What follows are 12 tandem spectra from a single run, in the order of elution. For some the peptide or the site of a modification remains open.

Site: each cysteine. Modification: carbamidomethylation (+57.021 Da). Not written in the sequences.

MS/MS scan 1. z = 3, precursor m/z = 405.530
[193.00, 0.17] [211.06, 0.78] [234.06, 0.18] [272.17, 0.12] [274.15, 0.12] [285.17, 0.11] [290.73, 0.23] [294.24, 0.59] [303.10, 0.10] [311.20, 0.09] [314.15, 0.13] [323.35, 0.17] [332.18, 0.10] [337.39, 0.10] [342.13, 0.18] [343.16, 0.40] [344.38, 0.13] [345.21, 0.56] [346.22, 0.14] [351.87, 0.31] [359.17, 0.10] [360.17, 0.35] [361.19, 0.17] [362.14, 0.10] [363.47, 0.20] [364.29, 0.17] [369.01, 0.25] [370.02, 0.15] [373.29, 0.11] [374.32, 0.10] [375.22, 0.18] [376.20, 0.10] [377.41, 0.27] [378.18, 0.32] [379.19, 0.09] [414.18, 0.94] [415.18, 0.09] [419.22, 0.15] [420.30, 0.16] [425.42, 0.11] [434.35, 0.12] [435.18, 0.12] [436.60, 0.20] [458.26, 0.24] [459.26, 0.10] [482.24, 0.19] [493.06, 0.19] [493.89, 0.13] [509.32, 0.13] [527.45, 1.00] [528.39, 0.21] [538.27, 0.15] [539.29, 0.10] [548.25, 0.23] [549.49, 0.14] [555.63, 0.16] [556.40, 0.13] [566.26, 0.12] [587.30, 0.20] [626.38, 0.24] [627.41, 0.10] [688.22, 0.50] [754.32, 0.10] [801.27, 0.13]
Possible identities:
1. [Acetyl]-SGRDDDIAAPR	0.70
Peak assignments: {"272.17": "y(2)", "414.18": "y(4)", "527.45": "y(5)", "458.26": "b(4)", "688.22": "b(6)", "801.27": "b(7)", "343.16": "y(3) or b(3)", "436.60": "y(8)++ or b(8)++", "415.18": "y(4) 13C", "459.26": "b(4) 13C", "528.39": "y(5) 13C"}

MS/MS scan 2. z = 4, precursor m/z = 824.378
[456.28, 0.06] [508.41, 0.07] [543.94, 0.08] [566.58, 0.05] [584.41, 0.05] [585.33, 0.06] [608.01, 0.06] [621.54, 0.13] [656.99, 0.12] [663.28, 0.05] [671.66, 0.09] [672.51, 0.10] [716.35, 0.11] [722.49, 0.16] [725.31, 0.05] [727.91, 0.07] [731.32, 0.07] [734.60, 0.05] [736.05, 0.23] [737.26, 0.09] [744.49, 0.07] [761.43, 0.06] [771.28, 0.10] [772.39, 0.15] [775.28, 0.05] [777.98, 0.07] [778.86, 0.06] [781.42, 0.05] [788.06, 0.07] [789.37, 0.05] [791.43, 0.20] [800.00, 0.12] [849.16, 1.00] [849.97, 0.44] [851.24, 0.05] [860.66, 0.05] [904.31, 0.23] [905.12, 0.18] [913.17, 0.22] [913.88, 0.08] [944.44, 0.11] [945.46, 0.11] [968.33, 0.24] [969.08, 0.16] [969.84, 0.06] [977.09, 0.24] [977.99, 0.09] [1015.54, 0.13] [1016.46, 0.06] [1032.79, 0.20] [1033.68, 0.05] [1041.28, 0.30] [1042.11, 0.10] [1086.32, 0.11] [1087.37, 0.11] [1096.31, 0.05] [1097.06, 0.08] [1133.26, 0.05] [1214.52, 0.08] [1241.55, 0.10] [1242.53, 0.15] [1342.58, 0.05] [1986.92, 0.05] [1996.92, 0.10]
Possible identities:
1. MFAHGGDPMAAQQQQPGVMAPTSGQPHQFS[Formyl]K	0.20
2. MFAHGGDPMAAQQQQPGVMAPTS[Formyl]GQPHQFSK	0.10
3. MFAHGGDPMAAQQQQPGVMAPT[Formyl]SGQPHQFSK	0.05
The doubt is over which residue is modified.
Peak assignments (top candidate): {"771.28": "y(6)", "1241.55": "y(11)", "621.54": "y(11)++", "656.99": "y(12)++", "722.49": "y(13)++", "849.16": "y(16)++", "566.58": "y(16)+++", "913.17": "y(17)++", "977.09": "y(18)++", "1041.28": "y(19)++", "860.66": "y(24)+++", "716.35": "b(7)", "944.44": "b(9)", "1015.54": "b(10)", "508.41": "b(10)++", "1086.32": "b(11)", "543.94": "b(11)++", "1214.52": "b(12)", "608.01": "b(12)++", "1342.58": "b(13)", "671.66": "b(13)++", "736.05": "b(14)++", "800.00": "b(15)++", "1096.31": "y(20)-H2O++", "1016.46": "b(10) 13C"}

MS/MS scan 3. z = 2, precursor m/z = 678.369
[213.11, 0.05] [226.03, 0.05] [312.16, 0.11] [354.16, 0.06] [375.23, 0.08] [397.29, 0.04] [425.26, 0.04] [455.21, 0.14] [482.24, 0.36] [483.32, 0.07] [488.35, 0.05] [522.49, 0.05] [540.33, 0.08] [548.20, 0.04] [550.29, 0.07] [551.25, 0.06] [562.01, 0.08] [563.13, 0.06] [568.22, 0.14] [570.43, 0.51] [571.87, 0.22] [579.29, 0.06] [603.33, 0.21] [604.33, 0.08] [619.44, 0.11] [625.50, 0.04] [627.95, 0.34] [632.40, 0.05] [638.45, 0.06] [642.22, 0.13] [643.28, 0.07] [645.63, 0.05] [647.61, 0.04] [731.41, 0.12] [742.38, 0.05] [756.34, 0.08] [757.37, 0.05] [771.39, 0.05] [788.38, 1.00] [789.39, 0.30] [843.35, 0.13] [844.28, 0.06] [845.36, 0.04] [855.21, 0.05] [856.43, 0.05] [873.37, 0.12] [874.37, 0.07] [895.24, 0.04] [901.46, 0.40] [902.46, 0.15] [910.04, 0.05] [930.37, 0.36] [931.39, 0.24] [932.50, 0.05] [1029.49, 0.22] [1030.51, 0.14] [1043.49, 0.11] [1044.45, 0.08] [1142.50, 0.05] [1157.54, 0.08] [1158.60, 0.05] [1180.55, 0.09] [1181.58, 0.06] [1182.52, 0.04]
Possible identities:
1. TPQQIGQS[Formyl]LSLR	0.90
Calculated monoisotopic mass: 1354.7205 Da; From protein: pyruvate, phosphate dikinase (TCDM_00696, V5BBD4); Species: Trypanosoma cruzi; Stretches of unproven order: S10-L11
Peak assignments: {"375.23": "y(3)", "488.35": "y(4)", "603.33": "y(5)", "731.41": "y(6)", "788.38": "y(7)", "901.46": "y(8)", "1029.49": "y(9)", "1157.54": "y(10)", "579.29": "y(10)++", "627.95": "y(11)++", "455.21": "b(4)", "568.22": "b(5)", "1181.58": "b(11)", "771.39": "y(7)-NH3", "570.43": "y(10)-H2O++", "550.29": "b(5)-H2O", "540.33": "a(5)", "604.33": "y(5) 13C", "789.39": "y(7) 13C", "902.46": "y(8) 13C", "1030.51": "y(9) 13C", "1158.60": "y(10) 13C", "1182.52": "b(11) 13C"}

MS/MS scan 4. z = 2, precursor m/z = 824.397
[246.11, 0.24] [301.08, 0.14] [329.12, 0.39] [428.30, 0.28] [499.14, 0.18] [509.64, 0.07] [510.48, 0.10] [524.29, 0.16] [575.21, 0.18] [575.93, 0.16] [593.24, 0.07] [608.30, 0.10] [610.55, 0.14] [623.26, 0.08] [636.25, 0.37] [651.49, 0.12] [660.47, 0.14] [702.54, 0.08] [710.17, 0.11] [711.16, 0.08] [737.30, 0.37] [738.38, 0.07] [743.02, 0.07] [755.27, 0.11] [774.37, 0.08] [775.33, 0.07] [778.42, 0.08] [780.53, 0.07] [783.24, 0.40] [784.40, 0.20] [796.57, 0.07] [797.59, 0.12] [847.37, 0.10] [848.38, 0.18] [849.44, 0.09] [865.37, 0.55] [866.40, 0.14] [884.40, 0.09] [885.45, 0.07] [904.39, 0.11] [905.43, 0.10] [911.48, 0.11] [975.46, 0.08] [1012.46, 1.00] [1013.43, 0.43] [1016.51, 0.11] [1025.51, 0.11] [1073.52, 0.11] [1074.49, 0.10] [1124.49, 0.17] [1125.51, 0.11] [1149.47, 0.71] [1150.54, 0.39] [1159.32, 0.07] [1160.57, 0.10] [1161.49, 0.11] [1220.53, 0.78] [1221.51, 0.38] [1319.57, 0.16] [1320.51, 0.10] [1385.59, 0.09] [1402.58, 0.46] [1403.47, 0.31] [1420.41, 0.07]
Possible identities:
1. [Formyl]-SNVVAHFQNVYDAR	0.65
2. S[Formyl]NVVAHFQNVYDAR	0.20
The doubt is over which residue is modified.
From protein: RRM domain-containing protein (TCDM_04393, V5BL51); Species: Trypanosoma cruzi
Peak assignments (top candidate): {"246.11": "y(2)", "524.29": "y(4)", "623.26": "y(5)", "737.30": "y(6)", "865.37": "y(7)", "1012.46": "y(8)", "1149.47": "y(9)", "575.21": "y(9)++", "1220.53": "y(10)", "1319.57": "y(11)", "660.47": "y(11)++", "329.12": "b(3)", "428.30": "b(4)", "499.14": "b(5)", "636.25": "b(6)", "783.24": "b(7)", "911.48": "b(8)", "1025.51": "b(9)", "1124.49": "b(10)", "1402.58": "b(12)", "847.37": "y(7)-H2O", "848.38": "y(7)-NH3", "1385.59": "b(12)-NH3", "301.08": "a(3)", "608.30": "a(6)", "738.38": "y(6) 13C", "784.40": "b(7) 13C", "849.44": "y(7)-NH3 13C", "866.40": "y(7) 13C", "1013.43": "y(8) 13C", "1125.51": "b(10) 13C", "1150.54": "y(9) 13C", "1221.51": "y(10) 13C", "1320.51": "y(11) 13C", "1403.47": "b(12) 13C"}

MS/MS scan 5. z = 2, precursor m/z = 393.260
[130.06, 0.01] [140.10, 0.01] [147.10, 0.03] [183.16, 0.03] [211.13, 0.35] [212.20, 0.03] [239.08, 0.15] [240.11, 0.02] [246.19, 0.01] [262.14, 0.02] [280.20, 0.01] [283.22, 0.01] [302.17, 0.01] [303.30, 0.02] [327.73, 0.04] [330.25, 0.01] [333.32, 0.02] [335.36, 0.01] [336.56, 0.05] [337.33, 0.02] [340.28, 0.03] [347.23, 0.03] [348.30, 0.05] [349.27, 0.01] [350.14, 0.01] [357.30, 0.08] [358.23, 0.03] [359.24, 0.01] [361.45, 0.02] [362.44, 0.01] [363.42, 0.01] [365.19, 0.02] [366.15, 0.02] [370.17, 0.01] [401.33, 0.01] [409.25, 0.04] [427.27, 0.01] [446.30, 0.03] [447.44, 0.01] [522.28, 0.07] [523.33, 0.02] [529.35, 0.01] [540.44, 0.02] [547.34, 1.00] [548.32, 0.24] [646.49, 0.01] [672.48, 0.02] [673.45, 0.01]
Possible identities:
1. [Delta:H(2)C(2)]-IVTSLVK	0.80
Peak assignments: {"147.10": "y(1)", "446.30": "y(4)", "547.34": "y(5)", "239.08": "b(2)", "340.28": "b(3)", "409.25": "b(4)-H2O", "522.28": "b(5)-H2O", "211.13": "a(2)", "447.44": "y(4) 13C", "523.33": "b(5)-H2O 13C", "548.32": "y(5) 13C"}

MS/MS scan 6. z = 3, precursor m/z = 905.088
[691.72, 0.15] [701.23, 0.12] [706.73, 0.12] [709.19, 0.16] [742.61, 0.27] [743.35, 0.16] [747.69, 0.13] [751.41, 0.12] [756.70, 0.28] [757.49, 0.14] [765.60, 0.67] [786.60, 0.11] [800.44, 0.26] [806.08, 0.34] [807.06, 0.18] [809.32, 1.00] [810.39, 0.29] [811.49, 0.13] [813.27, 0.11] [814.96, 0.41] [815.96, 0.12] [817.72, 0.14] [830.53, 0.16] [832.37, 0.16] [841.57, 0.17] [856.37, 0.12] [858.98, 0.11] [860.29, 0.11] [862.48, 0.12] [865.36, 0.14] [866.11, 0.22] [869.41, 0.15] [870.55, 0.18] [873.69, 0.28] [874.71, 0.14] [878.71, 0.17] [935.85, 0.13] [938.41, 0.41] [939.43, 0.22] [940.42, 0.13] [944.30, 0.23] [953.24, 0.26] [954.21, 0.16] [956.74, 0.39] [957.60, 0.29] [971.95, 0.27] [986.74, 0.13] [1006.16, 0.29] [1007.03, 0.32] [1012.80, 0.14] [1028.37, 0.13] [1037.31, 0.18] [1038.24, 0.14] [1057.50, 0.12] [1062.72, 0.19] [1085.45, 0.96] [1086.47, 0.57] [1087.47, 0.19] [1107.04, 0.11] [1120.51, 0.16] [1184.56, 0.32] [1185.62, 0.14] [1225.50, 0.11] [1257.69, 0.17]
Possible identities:
1. AYHEQLSVSEISNAVFEPAS[Formyl]MM[Oxidation]TK	0.15
2. AYHEQLSVSEISNAVFEPAS[Formyl]M[Oxidation]MTK	0.15
3. AYHEQLSVSEISNAVFEPASMM[Oxidation]T[Formyl]K	0.10
The doubt is over which residue is modified.
Peak assignments (top candidate): {"809.32": "y(7)", "938.41": "y(8)", "1085.45": "y(9)", "1184.56": "y(10)", "986.74": "y(18)++", "1107.04": "y(20)++", "1257.69": "b(11)", "765.60": "b(14)++", "814.96": "b(15)++", "953.24": "b(17)++", "1037.31": "b(19)++", "806.08": "b(15)-H2O++", "810.39": "y(7) 13C", "939.43": "y(8) 13C", "1086.47": "y(9) 13C", "1185.62": "y(10) 13C"}

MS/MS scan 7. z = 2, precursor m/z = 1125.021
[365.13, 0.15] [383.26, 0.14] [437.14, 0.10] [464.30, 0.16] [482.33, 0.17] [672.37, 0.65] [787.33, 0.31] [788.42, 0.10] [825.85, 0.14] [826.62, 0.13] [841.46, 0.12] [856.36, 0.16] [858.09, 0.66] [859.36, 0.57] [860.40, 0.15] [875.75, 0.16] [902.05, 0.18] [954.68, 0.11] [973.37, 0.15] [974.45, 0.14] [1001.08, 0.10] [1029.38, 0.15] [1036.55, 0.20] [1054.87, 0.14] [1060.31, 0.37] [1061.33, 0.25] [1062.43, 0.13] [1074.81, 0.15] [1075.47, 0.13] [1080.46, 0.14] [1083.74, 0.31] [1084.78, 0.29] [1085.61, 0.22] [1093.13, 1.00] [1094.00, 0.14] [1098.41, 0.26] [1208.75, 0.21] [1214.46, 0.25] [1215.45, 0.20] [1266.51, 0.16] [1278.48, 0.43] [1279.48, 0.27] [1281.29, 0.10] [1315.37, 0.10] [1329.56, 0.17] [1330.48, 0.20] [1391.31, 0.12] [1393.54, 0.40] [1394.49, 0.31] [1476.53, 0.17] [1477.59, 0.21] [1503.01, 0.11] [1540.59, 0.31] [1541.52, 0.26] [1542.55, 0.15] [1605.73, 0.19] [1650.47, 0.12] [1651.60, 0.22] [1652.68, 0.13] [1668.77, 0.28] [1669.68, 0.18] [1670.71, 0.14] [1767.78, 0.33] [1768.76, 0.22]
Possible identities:
1. [Acetyl]-INLVVQFDM[Oxidation]ASDADSCLHR	0.65
Peak assignments: {"672.37": "y(5)", "787.33": "y(6)", "858.09": "y(7)", "973.37": "y(8)", "1060.31": "y(9)", "1278.48": "y(11)", "1393.54": "y(12)", "1540.59": "y(13)", "1668.77": "y(14)", "1767.78": "y(15)", "383.26": "b(3)", "482.33": "b(4)", "856.36": "b(7)", "1651.60": "y(14)-NH3", "365.13": "b(3)-H2O", "464.30": "b(4)-H2O", "788.42": "y(6) 13C", "1061.33": "y(9) 13C", "1279.48": "y(11) 13C", "1394.49": "y(12) 13C", "1541.52": "y(13) 13C", "1652.68": "y(14)-NH3 13C", "1669.68": "y(14) 13C", "1768.76": "y(15) 13C"}

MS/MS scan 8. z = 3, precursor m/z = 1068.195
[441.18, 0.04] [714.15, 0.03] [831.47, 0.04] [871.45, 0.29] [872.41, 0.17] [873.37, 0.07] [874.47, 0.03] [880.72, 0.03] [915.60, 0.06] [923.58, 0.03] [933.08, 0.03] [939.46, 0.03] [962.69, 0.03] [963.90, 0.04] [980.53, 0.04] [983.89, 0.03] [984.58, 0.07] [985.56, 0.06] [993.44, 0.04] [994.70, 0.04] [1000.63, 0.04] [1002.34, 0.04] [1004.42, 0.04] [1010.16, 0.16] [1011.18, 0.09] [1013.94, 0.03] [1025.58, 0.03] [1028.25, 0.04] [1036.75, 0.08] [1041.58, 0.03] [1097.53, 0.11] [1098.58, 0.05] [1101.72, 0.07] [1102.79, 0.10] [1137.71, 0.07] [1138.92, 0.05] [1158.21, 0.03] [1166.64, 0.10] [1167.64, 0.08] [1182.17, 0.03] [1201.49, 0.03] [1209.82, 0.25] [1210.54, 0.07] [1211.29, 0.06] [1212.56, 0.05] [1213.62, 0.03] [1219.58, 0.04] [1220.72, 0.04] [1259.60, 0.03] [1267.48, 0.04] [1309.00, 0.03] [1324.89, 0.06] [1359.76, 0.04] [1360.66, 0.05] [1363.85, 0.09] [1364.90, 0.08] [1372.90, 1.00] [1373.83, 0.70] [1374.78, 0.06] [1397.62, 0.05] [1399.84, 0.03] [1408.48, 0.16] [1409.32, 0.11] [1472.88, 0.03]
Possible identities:
1. SGGGEAPNN[Deamidated]GSALAGRPFSDFDLLPNTVEALK	0.80
2. SGGGEAPN[Deamidated]NGSALAGRPFSDFDLLPNTVEALK	0.05
The doubt is over which residue is modified.
From protein: RNA helicase (TCDM_07268, V5BEY7); Species: Trypanosoma cruzi
Peak assignments (top candidate): {"871.45": "y(8)", "984.58": "y(9)", "1097.53": "y(10)", "1212.56": "y(11)", "1359.76": "y(12)", "1010.16": "y(18)++", "1137.71": "y(21)++", "1209.82": "y(23)++", "1372.90": "y(26)++", "1408.48": "y(27)++", "1397.62": "b(16)", "1166.64": "b(24)++", "441.18": "b(6)-H2O", "1363.85": "y(26)-H2O++ or b(28)-NH3++", "872.41": "y(8) 13C", "1098.58": "y(10) 13C", "1213.62": "y(11) 13C", "1360.66": "y(12) 13C"}

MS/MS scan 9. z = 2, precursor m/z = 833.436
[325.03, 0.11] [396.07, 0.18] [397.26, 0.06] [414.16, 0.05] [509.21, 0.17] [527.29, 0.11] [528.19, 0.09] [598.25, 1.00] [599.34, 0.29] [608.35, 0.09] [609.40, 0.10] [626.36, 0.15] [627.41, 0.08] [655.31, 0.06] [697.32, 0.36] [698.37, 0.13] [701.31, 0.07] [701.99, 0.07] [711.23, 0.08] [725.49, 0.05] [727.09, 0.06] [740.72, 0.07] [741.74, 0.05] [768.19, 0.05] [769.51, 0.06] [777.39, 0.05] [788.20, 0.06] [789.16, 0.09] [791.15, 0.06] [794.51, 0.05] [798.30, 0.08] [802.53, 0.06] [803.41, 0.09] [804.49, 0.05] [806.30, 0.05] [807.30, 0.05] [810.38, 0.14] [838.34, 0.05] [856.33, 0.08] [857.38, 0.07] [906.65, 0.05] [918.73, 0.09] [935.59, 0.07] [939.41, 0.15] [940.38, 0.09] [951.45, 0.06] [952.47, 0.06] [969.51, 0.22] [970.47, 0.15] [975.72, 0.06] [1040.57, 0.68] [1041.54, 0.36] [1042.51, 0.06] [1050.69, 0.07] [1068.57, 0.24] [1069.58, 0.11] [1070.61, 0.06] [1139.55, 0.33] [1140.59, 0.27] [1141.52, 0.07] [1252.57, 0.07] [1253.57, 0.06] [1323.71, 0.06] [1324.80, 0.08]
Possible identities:
1. [Acetyl]-WNALVTEIVPYYR	0.80
Peak assignments: {"598.25": "y(4)", "697.32": "y(5)", "810.38": "y(6)", "939.41": "y(7)", "1040.57": "y(8)", "1139.55": "y(9)", "1252.57": "y(10)", "1323.71": "y(11)", "414.16": "b(3)", "527.29": "b(4)", "626.36": "b(5)", "856.33": "b(7)", "969.51": "b(8)", "1068.57": "b(9)", "325.03": "b(2)-H2O", "396.07": "b(3)-H2O", "509.21": "b(4)-H2O", "608.35": "b(5)-H2O", "609.40": "b(5)-NH3", "838.34": "b(7)-H2O", "951.45": "b(8)-H2O", "1050.69": "b(9)-H2O", "599.34": "y(4) 13C", "627.41": "b(5) 13C", "698.37": "y(5) 13C", "940.38": "y(7) 13C", "970.47": "b(8) 13C", "1041.54": "y(8) 13C", "1069.58": "b(9) 13C", "1140.59": "y(9) 13C", "1253.57": "y(10) 13C"}

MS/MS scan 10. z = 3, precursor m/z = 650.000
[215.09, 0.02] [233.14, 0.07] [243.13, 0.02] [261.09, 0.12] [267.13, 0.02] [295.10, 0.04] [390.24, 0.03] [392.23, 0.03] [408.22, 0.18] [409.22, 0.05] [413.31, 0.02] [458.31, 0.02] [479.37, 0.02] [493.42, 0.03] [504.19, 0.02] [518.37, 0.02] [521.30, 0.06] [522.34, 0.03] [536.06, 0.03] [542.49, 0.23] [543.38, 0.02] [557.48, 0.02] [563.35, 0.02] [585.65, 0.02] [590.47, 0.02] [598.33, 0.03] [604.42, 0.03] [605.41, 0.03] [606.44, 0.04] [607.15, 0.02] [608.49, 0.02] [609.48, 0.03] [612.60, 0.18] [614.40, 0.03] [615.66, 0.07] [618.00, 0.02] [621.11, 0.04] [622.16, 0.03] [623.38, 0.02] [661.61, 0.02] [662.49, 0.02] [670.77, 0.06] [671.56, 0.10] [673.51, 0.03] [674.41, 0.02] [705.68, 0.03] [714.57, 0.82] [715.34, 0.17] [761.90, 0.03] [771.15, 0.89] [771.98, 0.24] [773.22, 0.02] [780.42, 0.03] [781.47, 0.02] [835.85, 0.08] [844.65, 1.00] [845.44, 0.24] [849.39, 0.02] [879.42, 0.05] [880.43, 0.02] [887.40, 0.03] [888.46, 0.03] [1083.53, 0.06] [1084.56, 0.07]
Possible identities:
1. [Acetyl]-AFFLSAGEPVDVFIHEK	0.80
Peak assignments: {"413.31": "y(3)", "887.40": "y(7)", "1083.53": "y(9)", "542.49": "y(9)++", "670.77": "y(12)++", "714.57": "y(13)++", "771.15": "y(14)++", "844.65": "y(15)++", "612.60": "y(16)+++", "261.09": "b(2)", "408.22": "b(3)", "521.30": "b(4)", "243.13": "b(2)-H2O", "390.24": "b(3)-H2O", "233.14": "a(2)", "409.22": "b(3) 13C"}

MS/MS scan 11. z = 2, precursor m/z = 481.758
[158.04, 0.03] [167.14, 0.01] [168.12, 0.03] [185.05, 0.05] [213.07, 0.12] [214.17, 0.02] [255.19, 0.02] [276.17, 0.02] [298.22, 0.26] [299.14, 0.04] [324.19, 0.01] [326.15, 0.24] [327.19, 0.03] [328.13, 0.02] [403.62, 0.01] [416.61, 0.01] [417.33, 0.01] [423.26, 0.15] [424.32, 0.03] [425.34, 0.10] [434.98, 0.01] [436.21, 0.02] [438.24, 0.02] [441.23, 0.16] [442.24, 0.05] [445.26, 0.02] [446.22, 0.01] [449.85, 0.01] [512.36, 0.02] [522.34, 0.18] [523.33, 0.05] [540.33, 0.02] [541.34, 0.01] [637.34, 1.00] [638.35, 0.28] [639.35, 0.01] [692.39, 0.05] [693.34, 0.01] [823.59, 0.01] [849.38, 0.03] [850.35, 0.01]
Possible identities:
1. [Delta:H(2)C(2)]-LWDVFTR	0.40
Peak assignments: {"276.17": "y(2)", "522.34": "y(4)", "637.34": "y(5)", "326.15": "b(2)", "441.23": "b(3)", "540.33": "b(4)", "158.04": "y(1)-NH3", "298.22": "a(2)", "512.36": "a(4)", "423.26": "y(3) or b(3)-H2O", "442.24": "b(3) 13C", "523.33": "y(4) 13C", "638.35": "y(5) 13C"}

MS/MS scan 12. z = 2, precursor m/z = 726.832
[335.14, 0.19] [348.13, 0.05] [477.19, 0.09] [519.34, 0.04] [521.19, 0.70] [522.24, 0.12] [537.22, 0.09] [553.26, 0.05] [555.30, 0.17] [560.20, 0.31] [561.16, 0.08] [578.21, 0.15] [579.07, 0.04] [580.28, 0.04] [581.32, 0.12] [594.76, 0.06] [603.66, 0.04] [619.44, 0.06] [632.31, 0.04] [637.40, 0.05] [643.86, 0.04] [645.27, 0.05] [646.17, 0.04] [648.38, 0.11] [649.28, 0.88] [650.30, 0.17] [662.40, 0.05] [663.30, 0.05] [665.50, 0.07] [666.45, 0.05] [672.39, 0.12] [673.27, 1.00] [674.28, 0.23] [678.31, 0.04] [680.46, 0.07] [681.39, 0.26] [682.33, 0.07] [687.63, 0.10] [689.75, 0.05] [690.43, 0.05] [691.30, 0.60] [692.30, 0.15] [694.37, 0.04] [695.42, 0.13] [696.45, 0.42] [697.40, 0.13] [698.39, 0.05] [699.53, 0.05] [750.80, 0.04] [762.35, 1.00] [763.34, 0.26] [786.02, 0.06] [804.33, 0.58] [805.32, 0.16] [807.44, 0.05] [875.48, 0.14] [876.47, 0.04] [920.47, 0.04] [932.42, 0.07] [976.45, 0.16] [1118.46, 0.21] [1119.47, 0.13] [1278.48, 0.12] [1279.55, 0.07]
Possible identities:
1. [Formyl]-GDFETILQWCR	0.85
Calculated monoisotopic mass: 1451.6504 Da; From protein: pyruvate, phosphate dikinase (TCDM_00696, V5BBD4); Species: Trypanosoma cruzi; Stretches of unproven order: G1-F3
Peak assignments: {"335.14": "y(2)", "521.19": "y(3)", "649.28": "y(4)", "762.35": "y(5)", "875.48": "y(6)", "976.45": "y(7)", "553.26": "y(8)++", "348.13": "b(3)", "477.19": "b(4)", "578.21": "b(5)", "691.30": "b(6)", "804.33": "b(7)", "932.42": "b(8)", "1118.46": "b(9)", "1278.48": "b(10)", "632.31": "y(4)-NH3", "560.20": "b(5)-H2O", "673.27": "b(6)-H2O", "663.30": "a(6)", "522.24": "y(3) 13C", "561.16": "b(5)-H2O 13C", "579.07": "b(5) 13C", "650.30": "y(4) 13C", "674.28": "b(6)-H2O 13C", "692.30": "b(6) 13C", "763.34": "y(5) 13C", "805.32": "b(7) 13C", "876.47": "y(6) 13C", "1119.47": "b(9) 13C", "1279.55": "b(10) 13C"}

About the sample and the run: Source species: Trypanosoma cruzi Dm28c. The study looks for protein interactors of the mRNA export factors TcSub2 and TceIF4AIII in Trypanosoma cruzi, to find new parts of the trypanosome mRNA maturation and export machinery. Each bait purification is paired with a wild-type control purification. Peptides were generated by digestion with trypsin. The instrument in this experiment was LTQ Orbitrap XL ETD. Fragment m/z values are accurate only to about 0.5.